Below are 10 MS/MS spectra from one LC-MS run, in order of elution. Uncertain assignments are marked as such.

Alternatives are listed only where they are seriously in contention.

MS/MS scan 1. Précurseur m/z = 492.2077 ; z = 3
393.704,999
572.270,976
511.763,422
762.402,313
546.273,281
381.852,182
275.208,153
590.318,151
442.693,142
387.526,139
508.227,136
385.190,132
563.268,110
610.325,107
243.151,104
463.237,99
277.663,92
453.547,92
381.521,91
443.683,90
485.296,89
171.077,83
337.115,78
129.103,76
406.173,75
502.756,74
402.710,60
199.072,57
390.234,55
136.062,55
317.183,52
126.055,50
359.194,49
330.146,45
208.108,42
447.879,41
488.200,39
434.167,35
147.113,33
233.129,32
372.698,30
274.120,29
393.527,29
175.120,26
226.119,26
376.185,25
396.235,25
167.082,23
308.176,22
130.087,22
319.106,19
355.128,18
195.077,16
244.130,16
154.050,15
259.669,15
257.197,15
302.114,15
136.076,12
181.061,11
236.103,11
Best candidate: [Gln->pyro-Glu]-QSSS[Phospho]PYEDKDKK
Conf.: 98%
Lower-ranked matches: n/a
Modified residues: cyclisation to pyroglutamate on the N-terminus and phosphorylation on S4
Ion assignments: y1 at 147.113, y2 at 275.208, y3 at 390.234, y4++ at 259.669, y5++ at 317.183, y6 at 762.402, y7++ at 463.237, y8++ at 511.763, b2 at 199.072, y1-H2O at 129.103, y1-NH3 at 130.087, y2-H2O at 257.197, y5-H2O++ at 308.176, y6-H2O++ at 372.698, y8-H2O++ at 502.756, y9-H3PO4++ at 546.273, b2-H2O at 181.061, b4-H3PO4 at 355.128, a2 at 171.077, int EDKD at 488.200, immonium Y at 136.076

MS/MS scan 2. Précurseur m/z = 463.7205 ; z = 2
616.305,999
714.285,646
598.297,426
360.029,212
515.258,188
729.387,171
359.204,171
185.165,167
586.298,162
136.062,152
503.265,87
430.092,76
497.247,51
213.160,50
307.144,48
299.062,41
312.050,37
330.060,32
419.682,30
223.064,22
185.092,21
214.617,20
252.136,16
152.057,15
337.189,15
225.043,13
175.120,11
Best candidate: VLTSS[Phospho]PSR
Conf.: 90%
Lower-ranked matches: VLTS[Phospho]SPSR, 5%
These differ only in where the modification sits.
Modified residues: phosphorylation on S5
Ion assignments (first sequence): y1 at 175.120, y3 at 359.204, y6 at 714.285, b2 at 213.160, y4-H3PO4++ at 214.617, y5-H3PO4 at 515.258, y6-H3PO4 at 616.305, y7-H3PO4 at 729.387, a2 at 185.165, int PS at 185.092

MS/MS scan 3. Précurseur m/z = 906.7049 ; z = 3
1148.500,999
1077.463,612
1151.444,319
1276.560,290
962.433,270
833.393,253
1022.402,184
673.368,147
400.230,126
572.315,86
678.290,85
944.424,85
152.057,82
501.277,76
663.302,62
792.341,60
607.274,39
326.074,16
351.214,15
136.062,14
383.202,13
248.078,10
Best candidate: SGT[Phospho]PPRPGS[Phospho]VTNMQADEC[Carbamidomethyl]TATPQR
Conf.: 45%
Lower-ranked matches: SGT[Phospho]PPRPGSVT[Phospho]NMQADEC[Carbamidomethyl]TATPQR, 20%; S[Phospho]GTPPRPGS[Phospho]VTNMQADEC[Carbamidomethyl]TATPQR, 15%; S[Phospho]GTPPRPGSVT[Phospho]NMQADEC[Carbamidomethyl]TATPQR, 5%
These differ only in where the modification sits.
Ion assignments (first sequence): y3 at 400.230, y4 at 501.277, y5 at 572.315, y6 at 673.368, y7 at 833.393, y8 at 962.433, y9 at 1077.463, y10 at 1148.500, y11 at 1276.560, b3 at 326.074, y3-NH3 at 383.202, y8-H2O at 944.424, b12-H3PO4++ at 607.274, int PPR at 351.214

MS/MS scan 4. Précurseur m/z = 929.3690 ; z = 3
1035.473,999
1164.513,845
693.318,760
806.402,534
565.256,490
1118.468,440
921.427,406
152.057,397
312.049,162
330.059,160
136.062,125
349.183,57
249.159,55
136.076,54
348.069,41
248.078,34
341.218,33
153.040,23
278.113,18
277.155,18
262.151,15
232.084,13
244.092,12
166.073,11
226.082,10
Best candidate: YLEAANS[Phospho]EEEYNEENDIQSESSR
Conf.: 80%
Lower-ranked matches: YLEAANSEEEY[Phospho]NEENDIQSESSR, 10%
These differ only in where the modification sits.
Ion assignments (first sequence): y2 at 262.151, y3 at 349.183, y5 at 565.256, y6 at 693.318, y7 at 806.402, y8 at 921.427, y9 at 1035.473, y10 at 1164.513, b2 at 277.155, b10-H3PO4 at 1118.468, a2 at 249.159, int NE-H2O at 226.082, int NE at 244.092, int YN at 278.113, immonium Y at 136.076

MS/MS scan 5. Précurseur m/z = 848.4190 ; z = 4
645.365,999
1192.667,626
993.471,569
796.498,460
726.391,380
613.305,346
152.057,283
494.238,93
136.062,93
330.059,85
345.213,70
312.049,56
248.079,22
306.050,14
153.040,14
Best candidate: RGAAAADLLSSS[Phospho]PESQHGGTQPPGGGQPLLQPTK
Conf.: 35%
Lower-ranked matches: RGAAAADLLS[Phospho]SSPESQHGGTQPPGGGQPLLQPTK, 10%; RGAAAADLLSS[Phospho]SPESQHGGTQPPGGGQPLLQPTK, 5%; RGAAAADLLSSSPES[Phospho]QHGGTQPPGGGQPLLQPTK, 5%; something else, 45%
These differ only in where the modification sits.
Ion assignments (first sequence): y3 at 345.213, y7 at 796.498, y12 at 1192.667, y13++ at 645.365, b7 at 613.305, b8 at 726.391, int PPGGGQ at 494.238

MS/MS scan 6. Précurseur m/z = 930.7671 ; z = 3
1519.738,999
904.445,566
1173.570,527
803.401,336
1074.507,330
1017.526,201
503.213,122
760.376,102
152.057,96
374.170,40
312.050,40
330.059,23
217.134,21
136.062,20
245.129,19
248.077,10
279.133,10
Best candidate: S[Phospho]ESKEDVFGLVPFEEITGSQQQQK
Conf.: 35%
Lower-ranked matches: SES[Phospho]KEDVFGLVPFEEITGSQQQQK, 20%; something else, 45%
These differ only in where the modification sits.
Ion assignments (first sequence): y7 at 803.401, y8 at 904.445, y9 at 1017.526, y13 at 1519.738, y13++ at 760.376, b4-NH3++ at 248.077, b10-H3PO4 at 1074.507, b11-H3PO4 at 1173.570, int PF-CO at 217.134, int PF at 245.129, int PFE at 374.170, int PFEE at 503.213

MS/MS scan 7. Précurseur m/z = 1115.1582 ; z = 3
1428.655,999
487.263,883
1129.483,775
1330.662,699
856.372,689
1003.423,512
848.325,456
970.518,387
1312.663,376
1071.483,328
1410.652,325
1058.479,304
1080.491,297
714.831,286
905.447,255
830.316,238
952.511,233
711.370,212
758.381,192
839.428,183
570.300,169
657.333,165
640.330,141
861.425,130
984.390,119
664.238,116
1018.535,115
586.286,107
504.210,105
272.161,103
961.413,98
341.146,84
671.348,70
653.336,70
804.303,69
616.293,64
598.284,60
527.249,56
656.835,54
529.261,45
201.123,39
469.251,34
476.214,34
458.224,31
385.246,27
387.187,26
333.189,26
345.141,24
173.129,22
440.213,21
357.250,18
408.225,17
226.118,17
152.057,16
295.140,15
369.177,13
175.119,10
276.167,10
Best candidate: TVAIS[Phospho]DAAQLPQDYC[Carbamidomethyl]TTPGGTLFSTT[Phospho]PGGTR
Conf.: 60%
Lower-ranked matches: TVAISDAAQLPQDYC[Carbamidomethyl]TT[Phospho]PGGTLFSTT[Phospho]PGGTR, 20%; TVAISDAAQLPQDY[Phospho]C[Carbamidomethyl]TTPGGTLFSTT[Phospho]PGGTR, 10%
These differ only in where the modification sits.
Ion assignments (first sequence): y1 at 175.119, y2 at 276.167, y3 at 333.189, y5 at 487.263, y9 at 1003.423, y14 at 1428.655, y14++ at 714.831, b2 at 201.123, b3 at 272.161, b4 at 385.246, y5-H2O at 469.251, y6-H3PO4 at 570.300, y7-H3PO4 at 671.348, y8-H3PO4 at 758.381, y9-H3PO4 at 905.447, y10-H3PO4 at 1018.535, y14-H2O at 1410.652, b7-H3PO4 at 640.330, b8-H3PO4 at 711.370, b9-H3PO4 at 839.428, b10-H3PO4 at 952.511, a2 at 173.129, a4 at 357.250, int PQ at 226.118, int PQD at 341.146, int PQDY at 504.210, int PQDYC[Carbamidomethyl] at 664.238

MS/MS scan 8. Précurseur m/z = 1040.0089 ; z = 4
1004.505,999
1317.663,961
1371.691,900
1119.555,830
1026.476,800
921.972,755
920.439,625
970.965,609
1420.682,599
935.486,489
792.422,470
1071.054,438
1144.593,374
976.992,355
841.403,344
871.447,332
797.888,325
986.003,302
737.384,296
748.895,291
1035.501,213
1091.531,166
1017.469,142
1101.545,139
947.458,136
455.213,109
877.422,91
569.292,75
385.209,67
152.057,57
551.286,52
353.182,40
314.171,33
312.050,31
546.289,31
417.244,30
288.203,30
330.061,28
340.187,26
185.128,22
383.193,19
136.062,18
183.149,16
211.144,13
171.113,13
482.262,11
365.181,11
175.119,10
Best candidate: LAEAPSPAPTPSPTPLEDFGLQTSASPGRLS[Phospho]PDFVEELR
Conf.: 98%
Lower-ranked matches: n/a
Modified residues: phosphorylation on S31
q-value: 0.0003
Ion assignments: y1 at 175.119, y2 at 288.203, y3 at 417.244, y4 at 546.289, y6 at 792.422, y8 at 1004.505, y13++ at 797.888, y14++ at 841.403, y16++ at 920.439, y17++ at 970.965, y19++ at 1091.531, y25++ at 1420.682, y25+++ at 947.458, b2 at 185.128, b3 at 314.171, b4 at 385.209, b5 at 482.262, b6 at 569.292, b8 at 737.384, b10 at 935.486, b14 at 1317.663, y13-H3PO4++ at 748.895, y16-H3PO4++ at 871.447, y17-H3PO4++ at 921.972, y18-H3PO4++ at 986.003, y18-NH3++ at 1026.476, y20-H3PO4++ at 1071.054, y21-H3PO4++ at 1144.593, y25-H3PO4++ at 1371.691, b6-H2O at 551.286, prec-H2O++++ at 1035.501, int GL at 171.113, int PL-CO at 183.149, int PL at 211.144, int PLE at 340.187, int APSP at 353.182, int PTPS at 383.193, int PLED at 455.213

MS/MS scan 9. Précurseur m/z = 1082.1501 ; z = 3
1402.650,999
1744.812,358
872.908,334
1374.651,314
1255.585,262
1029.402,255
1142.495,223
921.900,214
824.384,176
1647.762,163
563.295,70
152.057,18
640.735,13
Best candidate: RTPADDEEDILFPPPTLTDEDFS[Phospho]PFGSR
Conf.: 50%
Lower-ranked matches: RTPADDEEDILFPPPTLT[Phospho]DEDFSPFGSR, 5%; RTPADDEEDILFPPPT[Phospho]LTDEDFSPFGSR, 5%; something else, 40%
These differ only in where the modification sits.
Ion assignments (first sequence): y5 at 563.295, y16++ at 921.900, b9 at 1029.402, b10 at 1142.495, b11 at 1255.585, b12 at 1402.650, y15-H3PO4 at 1647.762, y15-H3PO4++ at 824.384, y16-H3PO4 at 1744.812, y16-H3PO4++ at 872.908, a12 at 1374.651

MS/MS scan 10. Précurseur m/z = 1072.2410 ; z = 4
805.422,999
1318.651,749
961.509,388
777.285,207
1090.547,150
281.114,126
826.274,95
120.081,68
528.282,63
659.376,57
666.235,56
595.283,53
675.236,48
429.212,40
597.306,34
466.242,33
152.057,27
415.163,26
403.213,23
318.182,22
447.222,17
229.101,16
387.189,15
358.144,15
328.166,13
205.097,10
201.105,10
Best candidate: S[Phospho]VPTFTVIPEGPRSPS[Phospho]PLMVVDNEEEPMEGVPLEQYR
Conf.: 15%
Lower-ranked matches: S[Phospho]VPTFTVIPEGPRS[Phospho]PSPLMVVDNEEEPMEGVPLEQYR, 10%; SVPTFTVIPEGPRS[Phospho]PS[Phospho]PLMVVDNEEEPMEGVPLEQYR, 10%; SVPT[Phospho]FTVIPEGPRSPS[Phospho]PLMVVDNEEEPMEGVPLEQYR, 5%; something else, 60%
These differ only in where the modification sits.
Ion assignments (first sequence): y3 at 466.242, y4 at 595.283, y6 at 805.422, y6++ at 403.213, y8 at 961.509, y9 at 1090.547, y11 at 1318.651, int PM-CO at 201.105, int PM at 229.101, int EPM at 358.144, int PMEG at 415.163, int PTFT at 447.222, int PTFTVI at 659.376, immonium F at 120.081

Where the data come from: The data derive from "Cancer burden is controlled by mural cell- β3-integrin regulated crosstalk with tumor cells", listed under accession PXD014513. The sample material stems from Mus musculus. The study asks how beta3-integrin on mural cells (pericytes) controls paracrine crosstalk with tumor cells. Phosphoproteomes were compared between wild-type and beta3-integrin-null pericytes, and between B16F0 melanoma cells treated for 24 hours with conditioned medium from wild-type or beta3-integrin-null pericytes. Sample conditions: extract: TiO2 phosphopeptide enrichment. Peptides were generated by digestion with trypsin. Data acquired on Q Exactive Plus.